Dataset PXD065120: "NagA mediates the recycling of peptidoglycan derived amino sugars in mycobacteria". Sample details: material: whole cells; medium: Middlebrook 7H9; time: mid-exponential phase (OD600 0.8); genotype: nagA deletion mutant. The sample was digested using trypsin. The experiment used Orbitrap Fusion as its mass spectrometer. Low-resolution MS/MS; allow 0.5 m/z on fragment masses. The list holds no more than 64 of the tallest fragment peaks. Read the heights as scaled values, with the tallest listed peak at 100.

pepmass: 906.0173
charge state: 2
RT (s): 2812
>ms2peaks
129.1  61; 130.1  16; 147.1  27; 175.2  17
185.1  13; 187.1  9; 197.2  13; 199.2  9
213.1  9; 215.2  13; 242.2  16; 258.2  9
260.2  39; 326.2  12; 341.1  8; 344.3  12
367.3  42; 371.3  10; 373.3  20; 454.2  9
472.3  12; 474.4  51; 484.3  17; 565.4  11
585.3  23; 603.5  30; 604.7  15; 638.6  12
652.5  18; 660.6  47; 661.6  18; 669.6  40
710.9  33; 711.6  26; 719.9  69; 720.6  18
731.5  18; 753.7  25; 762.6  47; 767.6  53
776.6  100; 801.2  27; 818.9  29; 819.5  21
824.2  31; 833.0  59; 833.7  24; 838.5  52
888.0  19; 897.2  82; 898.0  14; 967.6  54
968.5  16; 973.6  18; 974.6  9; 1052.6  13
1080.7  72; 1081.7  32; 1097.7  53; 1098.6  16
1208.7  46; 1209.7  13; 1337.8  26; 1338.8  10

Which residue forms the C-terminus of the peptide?
The residue is lysine (K).

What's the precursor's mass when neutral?
Mass (neutral) 1810.020 Da, computed as (m/z − 1.00728) × 2.

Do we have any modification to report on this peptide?
No, there is none to report.

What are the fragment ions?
{"y1+ +K": 147.1, "y2+ +L": 260.2, "y3+ +L": 373.3, "y4+ +T": 474.4, "y5+ +E": 603.5, "y6+ +K": 731.5, "y8+ +EL": 973.6, "y14++": 801.2, "b3+ +LPR": 367.3, "b5+ +PT": 565.4, "b8+ +TGD": 838.5, "b9+ +E": 967.6, "b9++": 484.3, "b10+ +L": 1080.7, "b11+ +K": 1208.7, "b12+ +E": 1337.8, "b12++": 669.6, "b13++ +T": 719.9, "b14++ +L": 776.6, "b15++ +L": 833.0, "y1-H2O+": 129.1, "y2-H2O+": 242.2, "y5-H2O+": 585.3, "parent-H2O++": 897.2, "b9+ isotope": 968.5, "y8+ isotope": 974.6, "b10+ isotope": 1081.7, "b11+ isotope": 1209.7, "b12+ isotope": 1338.8}

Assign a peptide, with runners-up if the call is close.
LPRPTTGDELKETLLK, high

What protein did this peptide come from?
Phosphoribosylformylglycinamidine synthase subunit PurL (purL, I7GEW9), residues 420 to 435.